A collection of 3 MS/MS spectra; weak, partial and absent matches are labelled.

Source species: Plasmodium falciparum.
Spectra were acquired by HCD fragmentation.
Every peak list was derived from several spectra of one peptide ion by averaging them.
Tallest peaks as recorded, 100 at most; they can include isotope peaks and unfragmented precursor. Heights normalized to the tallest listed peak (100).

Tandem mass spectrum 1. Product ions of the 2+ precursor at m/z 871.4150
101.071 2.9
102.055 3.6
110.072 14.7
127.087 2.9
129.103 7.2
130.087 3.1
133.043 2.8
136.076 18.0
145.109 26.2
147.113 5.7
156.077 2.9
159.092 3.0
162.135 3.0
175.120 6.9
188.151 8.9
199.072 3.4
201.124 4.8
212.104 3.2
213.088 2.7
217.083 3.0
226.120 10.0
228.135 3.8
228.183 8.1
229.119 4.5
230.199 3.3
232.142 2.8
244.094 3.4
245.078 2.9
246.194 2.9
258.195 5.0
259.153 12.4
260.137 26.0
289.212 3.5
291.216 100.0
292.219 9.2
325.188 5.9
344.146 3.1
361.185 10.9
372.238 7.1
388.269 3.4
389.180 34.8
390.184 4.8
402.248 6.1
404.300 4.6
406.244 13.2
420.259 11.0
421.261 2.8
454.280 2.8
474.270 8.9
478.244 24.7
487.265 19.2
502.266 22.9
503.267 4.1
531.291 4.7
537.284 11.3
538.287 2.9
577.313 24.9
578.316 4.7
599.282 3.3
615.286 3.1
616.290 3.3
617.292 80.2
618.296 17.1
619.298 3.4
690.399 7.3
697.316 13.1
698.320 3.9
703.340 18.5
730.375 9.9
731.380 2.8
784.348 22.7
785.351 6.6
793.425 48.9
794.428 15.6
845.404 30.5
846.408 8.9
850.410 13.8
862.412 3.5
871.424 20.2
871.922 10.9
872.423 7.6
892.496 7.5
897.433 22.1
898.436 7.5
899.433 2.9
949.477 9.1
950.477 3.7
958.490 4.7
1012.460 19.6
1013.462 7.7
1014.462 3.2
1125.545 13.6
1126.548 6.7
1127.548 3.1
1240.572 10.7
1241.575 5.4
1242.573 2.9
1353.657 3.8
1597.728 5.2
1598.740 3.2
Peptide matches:
1. [+144.1021]-DELDIDLSC[+57.0215]MDK[+144.1021] (confident, 99%)
Backbone bonds with an ion: 11 of 11
Peak annotations: 102.055 -> Imm-E; 133.043 -> Imm-C(cam); 145.109 -> intact tag; 201.124 -> LS internal; 229.119 -> LD internal; 232.142 -> a1; 260.137 -> b1; 291.216 -> y1; 292.219 -> y1 isotope; 344.146 -> DID internal; 361.185 -> a2; 389.180 -> b2; 390.184 -> b2 isotope; 406.244 -> y2; 474.270 -> a3; 502.266 -> b3; 503.267 -> b3 isotope; 537.284 -> y3; 538.287 -> y3 isotope; 599.282 -> b4-H2O; 617.292 -> b4; 618.296 -> b4 isotope; 619.298 -> b4 2nd isotope; 697.316 -> y4; 698.320 -> y4 isotope; 730.375 -> b5; 731.380 -> b5 isotope; 784.348 -> y5; 785.351 -> y5 isotope; 845.404 -> b6; 846.408 -> b6 isotope; 862.412 -> prec-H2O++; 871.424 -> prec++; 871.922 -> prec++ isotope; 872.423 -> prec++ 2nd isotope; 897.433 -> y6; 898.436 -> y6 isotope; 899.433 -> y6 2nd isotope; 958.490 -> b7; 1012.460 -> y7; 1013.462 -> y7 isotope; 1014.462 -> y7 2nd isotope; 1125.545 -> y8; 1126.548 -> y8 isotope; 1127.548 -> y8 2nd isotope; 1240.572 -> y9; 1241.575 -> y9 isotope; 1242.573 -> y9 2nd isotope; 1353.657 -> y10

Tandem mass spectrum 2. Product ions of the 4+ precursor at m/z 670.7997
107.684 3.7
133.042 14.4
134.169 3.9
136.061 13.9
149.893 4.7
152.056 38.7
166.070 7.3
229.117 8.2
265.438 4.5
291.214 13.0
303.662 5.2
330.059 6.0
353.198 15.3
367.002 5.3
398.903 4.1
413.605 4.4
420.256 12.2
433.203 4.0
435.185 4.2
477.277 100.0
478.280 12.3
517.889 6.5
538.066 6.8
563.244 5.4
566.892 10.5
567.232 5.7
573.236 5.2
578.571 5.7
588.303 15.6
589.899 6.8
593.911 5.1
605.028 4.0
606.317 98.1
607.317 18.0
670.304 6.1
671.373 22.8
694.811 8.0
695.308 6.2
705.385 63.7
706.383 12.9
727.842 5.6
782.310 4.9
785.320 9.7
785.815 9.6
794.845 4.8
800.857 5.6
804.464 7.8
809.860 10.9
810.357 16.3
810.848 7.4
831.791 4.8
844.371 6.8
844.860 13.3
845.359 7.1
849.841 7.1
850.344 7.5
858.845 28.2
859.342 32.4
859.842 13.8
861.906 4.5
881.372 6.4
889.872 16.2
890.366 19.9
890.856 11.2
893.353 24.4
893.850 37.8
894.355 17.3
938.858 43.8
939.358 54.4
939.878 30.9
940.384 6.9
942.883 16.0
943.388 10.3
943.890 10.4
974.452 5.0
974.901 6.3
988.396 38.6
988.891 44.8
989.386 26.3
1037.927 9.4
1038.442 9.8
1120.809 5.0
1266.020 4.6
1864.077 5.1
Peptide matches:
1. [+144.1021]-ENK[+144.1021]DNNNDS[+79.9663]STEC[+57.0215]VVEGEK[+144.1021] (tentative, 55%)
2. [+144.1021]-ENK[+144.1021]DNNNDSS[+79.9663]TEC[+57.0215]VVEGEK[+144.1021] (tentative, 40%)
Peak annotations (best match): 133.042 -> Imm-C(cam); 229.117 -> VE internal; 291.214 -> y1; 303.662 -> y4++; 353.198 -> y5++; 420.256 -> y2; 477.277 -> y3; 478.280 -> y3 isotope; 588.303 -> y4-H2O; 606.317 -> y4; 607.317 -> y4 isotope; 694.811 -> b10-H3PO4++; 695.308 -> b10-H3PO4++ isotope; 705.385 -> y5; 706.383 -> y5 isotope; 782.310 -> y12++; 785.320 -> b11-H2O++; 785.815 -> b11-H2O++ isotope; 809.860 -> b12-H3PO4++; 810.357 -> b12-H3PO4++ isotope; 810.848 -> b12-H3PO4++ 2nd isotope; 849.841 -> b12-H2O++; 850.344 -> b12-H2O++ isotope; 858.845 -> b12++; 859.342 -> b12++ isotope; 859.842 -> b12++ 2nd isotope; 889.872 -> b13-H3PO4++; 890.366 -> b13-H3PO4++ isotope; 890.856 -> b13-H3PO4++ 2nd isotope; 938.858 -> b13++; 939.358 -> b13++ isotope; 988.396 -> b14++; 988.891 -> b14++ isotope; 989.386 -> b14++ 2nd isotope; 1037.927 -> b15++; 1038.442 -> b15++ isotope

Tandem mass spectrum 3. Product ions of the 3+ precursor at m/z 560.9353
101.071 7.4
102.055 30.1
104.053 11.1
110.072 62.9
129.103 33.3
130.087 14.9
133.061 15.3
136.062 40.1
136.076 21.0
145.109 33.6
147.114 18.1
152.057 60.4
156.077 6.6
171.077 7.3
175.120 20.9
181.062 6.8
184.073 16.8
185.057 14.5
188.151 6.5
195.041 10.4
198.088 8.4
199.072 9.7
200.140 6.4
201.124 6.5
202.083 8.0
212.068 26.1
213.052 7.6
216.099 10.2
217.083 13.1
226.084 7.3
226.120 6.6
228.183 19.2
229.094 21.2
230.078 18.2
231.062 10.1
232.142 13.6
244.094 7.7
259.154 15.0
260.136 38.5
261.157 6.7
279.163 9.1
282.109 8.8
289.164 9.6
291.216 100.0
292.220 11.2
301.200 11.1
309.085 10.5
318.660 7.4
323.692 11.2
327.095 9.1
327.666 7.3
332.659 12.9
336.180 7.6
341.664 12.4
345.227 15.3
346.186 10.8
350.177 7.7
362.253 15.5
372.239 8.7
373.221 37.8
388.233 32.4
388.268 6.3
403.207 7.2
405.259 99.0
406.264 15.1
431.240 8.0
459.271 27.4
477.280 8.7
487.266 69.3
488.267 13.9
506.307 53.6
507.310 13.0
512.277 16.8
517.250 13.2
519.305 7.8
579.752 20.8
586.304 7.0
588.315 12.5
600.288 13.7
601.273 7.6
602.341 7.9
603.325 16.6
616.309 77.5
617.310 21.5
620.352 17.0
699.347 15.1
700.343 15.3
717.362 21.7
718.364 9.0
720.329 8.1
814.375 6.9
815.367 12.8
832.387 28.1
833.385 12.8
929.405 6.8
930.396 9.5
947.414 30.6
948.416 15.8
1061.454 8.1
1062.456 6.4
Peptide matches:
1. [+144.1021]-DINETDDNNTNK[+144.1021] (confident, 99%)
Backbone bonds with an ion: 11 of 11
Peak annotations: 102.055 -> Imm-E; 145.109 -> intact tag; 198.088 -> NT-H2O internal; 199.072 -> TD-H2O internal; 202.083 -> DN-CO internal; 216.099 -> NT internal; 217.083 -> TD internal; 226.084 -> NE-H2O internal; 229.094 -> NN internal; 230.078 -> DN internal; 231.062 -> DD internal; 232.142 -> a1; 244.094 -> NE internal; 260.136 -> b1; 291.216 -> y1; 292.220 -> y1 isotope; 345.227 -> a2; 373.221 -> b2; 388.233 -> y2-NH3; 405.259 -> y2; 406.264 -> y2 isotope; 459.271 -> a3; 487.266 -> b3; 488.267 -> b3 isotope; 506.307 -> y3; 507.310 -> y3 isotope; 588.315 -> a4; 602.341 -> y4-H2O; 603.325 -> y4-NH3; 616.309 -> b4; 617.310 -> b4 isotope; 620.352 -> y4; 699.347 -> b5-H2O; 717.362 -> b5; 718.364 -> b5 isotope; 814.375 -> b6-H2O; 832.387 -> b6; 833.385 -> b6 isotope; 929.405 -> b7-H2O; 947.414 -> b7; 948.416 -> b7 isotope; 1061.454 -> b8; 1062.456 -> b8 isotope